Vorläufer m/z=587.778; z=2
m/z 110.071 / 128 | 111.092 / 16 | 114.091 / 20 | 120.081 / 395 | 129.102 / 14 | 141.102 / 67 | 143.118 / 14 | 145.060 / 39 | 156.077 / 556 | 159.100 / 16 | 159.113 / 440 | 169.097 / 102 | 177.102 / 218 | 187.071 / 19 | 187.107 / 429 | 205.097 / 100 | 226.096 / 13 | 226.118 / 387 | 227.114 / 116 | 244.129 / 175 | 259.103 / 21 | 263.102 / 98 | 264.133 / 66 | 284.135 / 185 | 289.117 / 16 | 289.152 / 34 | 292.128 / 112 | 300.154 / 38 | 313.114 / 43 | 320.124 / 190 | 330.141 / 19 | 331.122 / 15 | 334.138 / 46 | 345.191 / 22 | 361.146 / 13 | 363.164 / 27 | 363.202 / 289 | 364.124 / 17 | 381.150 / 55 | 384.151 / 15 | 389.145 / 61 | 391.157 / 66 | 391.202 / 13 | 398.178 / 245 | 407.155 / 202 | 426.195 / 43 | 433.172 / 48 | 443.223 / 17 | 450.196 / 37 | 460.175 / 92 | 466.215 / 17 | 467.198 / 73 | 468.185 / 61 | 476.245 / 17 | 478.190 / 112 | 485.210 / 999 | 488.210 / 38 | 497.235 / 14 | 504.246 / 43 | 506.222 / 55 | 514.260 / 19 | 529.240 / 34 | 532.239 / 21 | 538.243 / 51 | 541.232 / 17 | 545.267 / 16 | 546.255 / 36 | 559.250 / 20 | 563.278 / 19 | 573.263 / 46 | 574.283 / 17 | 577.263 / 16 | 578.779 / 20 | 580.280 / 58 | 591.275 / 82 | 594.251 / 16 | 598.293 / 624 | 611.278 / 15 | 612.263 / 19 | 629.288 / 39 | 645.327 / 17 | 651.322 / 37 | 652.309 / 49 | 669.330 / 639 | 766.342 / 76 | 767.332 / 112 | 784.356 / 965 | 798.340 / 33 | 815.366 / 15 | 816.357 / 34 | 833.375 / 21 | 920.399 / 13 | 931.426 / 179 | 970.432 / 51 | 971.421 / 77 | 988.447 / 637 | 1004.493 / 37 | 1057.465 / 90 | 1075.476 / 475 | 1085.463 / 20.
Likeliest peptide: VSGFDALSNGAH
Certainty: 99%
Competing matches: none close
Formula: C50H75N15O18 | Monoisotopic mass: 1173.5415 Da | Bonds covered: 11 of 11 | Taxon: Homo sapiens | Precursor neutral mass: 1173.541 Da | Residues the ladder does not order: none
Explained peaks:
| m/z | ion |
|---|---|
| 110.071 | immonium H |
| 120.081 | immonium F |
| 145.060 | internal SG |
| 156.077 | y1 |
| 159.113 | a2 |
| 169.097 | b2-H2O |
| 177.102 | internal GF-CO |
| 187.071 | internal DA |
| 187.107 | b2 |
| 205.097 | internal GF |
| 226.118 | b3-H2O |
| 227.114 | y2 |
| 244.129 | b3 |
| 259.103 | internal SNG |
| 263.102 | internal FD |
| 284.135 | y3 |
| 292.128 | internal SGF |
| 300.154 | internal DAL |
| 320.124 | internal GFD |
| 330.141 | internal SNGA |
| 334.138 | internal FDA |
| 363.202 | a4 |
| 381.150 | y4-NH3 |
| 391.202 | b4 |
| 398.178 | y4 |
| 407.155 | internal SGFD |
| 466.215 | y9^2 |
| 467.198 | y5-H2O |
| 468.185 | y5-NH3 |
| 485.210 | y5 |
| 488.210 | b5-H2O |
| 506.222 | b5 |
| 529.240 | y11-H2O^2 |
| 538.243 | y11^2 |
| 559.250 | b6-H2O |
| 577.263 | b6 |
| 580.280 | y6-H2O |
| 598.293 | y6 |
| 651.322 | y7-H2O |
| 652.309 | y7-NH3 |
| 669.330 | y7 |
| 766.342 | y8-H2O |
| 767.332 | y8-NH3 |
| 784.356 | y8 |
| 931.426 | y9 |
| 970.432 | y10-H2O |
| 971.421 | y10-NH3 |
| 988.447 | y10 |
| 1057.465 | y11-H2O |
| 1075.476 | y11 |

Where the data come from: The biological material was derived from Homo sapiens. Acquired with HCD fragmentation.